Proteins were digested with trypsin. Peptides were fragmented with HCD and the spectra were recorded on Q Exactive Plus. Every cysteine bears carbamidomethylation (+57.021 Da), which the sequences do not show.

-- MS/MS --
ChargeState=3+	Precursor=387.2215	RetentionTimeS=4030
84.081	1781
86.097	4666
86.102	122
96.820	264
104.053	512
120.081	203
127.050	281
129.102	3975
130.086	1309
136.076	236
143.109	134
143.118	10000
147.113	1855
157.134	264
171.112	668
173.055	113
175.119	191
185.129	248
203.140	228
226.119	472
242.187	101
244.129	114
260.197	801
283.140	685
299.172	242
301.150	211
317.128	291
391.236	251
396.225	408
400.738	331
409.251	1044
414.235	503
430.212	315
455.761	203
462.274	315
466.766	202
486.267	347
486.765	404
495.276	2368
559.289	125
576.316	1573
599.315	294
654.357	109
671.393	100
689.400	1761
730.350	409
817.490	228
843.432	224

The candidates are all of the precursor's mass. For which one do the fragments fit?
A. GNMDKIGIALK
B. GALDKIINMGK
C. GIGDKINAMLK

GIGDKINAMLK, option C. Matches (b and y ions) = 2 for A, 1 for B and 11 for C.

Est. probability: 99%
Identified fragments:
- y1, 147.113
- y2, 260.197
- y3, 391.236
- y4, 462.274
- y5, 576.316
- y6, 689.400
- y7, 817.490
- y7^2, 409.251
- y8^2, 466.766
- y9^2, 495.276
- b2, 171.112
- y1-H2O, 129.102
- y1-NH3, 130.086
- y2-H2O, 242.187
- y5-NH3, 559.289
- y7-NH3^2, 400.738
- y9-H2O^2, 486.267
- y9-NH3^2, 486.765
- a2, 143.118
- int GD, 173.055
- int DK, 244.129
- int INA, 299.172
- int GDK, 301.150
- int NAM, 317.128
- int IGDK, 414.235
- int INAM, 430.212
- immonium K-NH3, 84.081
- immonium L/I, 86.097
- immonium M, 104.053